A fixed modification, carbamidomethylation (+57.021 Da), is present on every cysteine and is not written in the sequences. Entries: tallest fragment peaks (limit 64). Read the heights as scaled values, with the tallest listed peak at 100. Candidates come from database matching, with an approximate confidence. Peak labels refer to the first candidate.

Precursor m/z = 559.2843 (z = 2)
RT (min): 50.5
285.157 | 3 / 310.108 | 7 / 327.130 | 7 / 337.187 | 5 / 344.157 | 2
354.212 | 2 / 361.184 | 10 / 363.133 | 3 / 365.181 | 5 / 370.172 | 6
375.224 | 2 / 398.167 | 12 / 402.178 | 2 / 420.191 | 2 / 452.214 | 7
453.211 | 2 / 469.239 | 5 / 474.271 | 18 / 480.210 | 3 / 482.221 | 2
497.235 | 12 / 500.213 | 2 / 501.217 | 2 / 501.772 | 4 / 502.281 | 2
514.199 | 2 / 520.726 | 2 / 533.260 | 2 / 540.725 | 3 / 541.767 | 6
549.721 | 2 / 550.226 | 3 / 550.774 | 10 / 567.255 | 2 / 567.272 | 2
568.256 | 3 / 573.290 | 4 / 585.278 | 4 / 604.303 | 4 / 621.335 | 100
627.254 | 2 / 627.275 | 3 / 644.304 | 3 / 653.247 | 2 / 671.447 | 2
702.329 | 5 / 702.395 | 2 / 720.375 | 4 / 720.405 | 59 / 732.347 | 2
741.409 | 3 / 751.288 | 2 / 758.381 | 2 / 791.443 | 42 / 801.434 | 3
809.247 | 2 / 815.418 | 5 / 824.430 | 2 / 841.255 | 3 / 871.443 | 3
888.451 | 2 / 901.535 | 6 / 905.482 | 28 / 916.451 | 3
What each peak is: 361.184 (y3 +GER); 474.271 (y4 +L); 621.335 (y5 +F); 720.405 (y6 +V); 791.443 (y7 +A); 905.482 (y8 +N); 501.772 (y9++ +P); 327.130 (b3 +DPN); 398.167 (b4 +A); 497.235 (b5 +V); 644.304 (b6 +F); 344.157 (y3-NH3); 604.303 (y5-NH3); 702.395 (y6-H2O); 888.451 (y8-NH3); 480.210 (b5-NH3); 627.275 (b6-NH3); 370.172 (a4); 469.239 (a5); 550.774 (precursor-NH3++); 285.157 (internal NAV)
Proposed sequence: DPNAVFLGER
ID confidence: 99%
Precursor error: -2.1 ppm
Cleavages seen: 7 of 9
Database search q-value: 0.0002
Measured neutral mass: 1116.554 Da
Peptide ends: one end was not made by the enzyme

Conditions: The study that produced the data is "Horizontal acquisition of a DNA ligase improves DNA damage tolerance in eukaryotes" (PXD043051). Sample from Adineta vaga. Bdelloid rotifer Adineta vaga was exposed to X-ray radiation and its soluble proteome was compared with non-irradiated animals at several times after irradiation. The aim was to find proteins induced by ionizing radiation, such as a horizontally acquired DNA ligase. The sample: material: whole animal soluble protein extract. For digestion, trypsin was used. Tandem mass spectra were obtained on timsTOF Pro.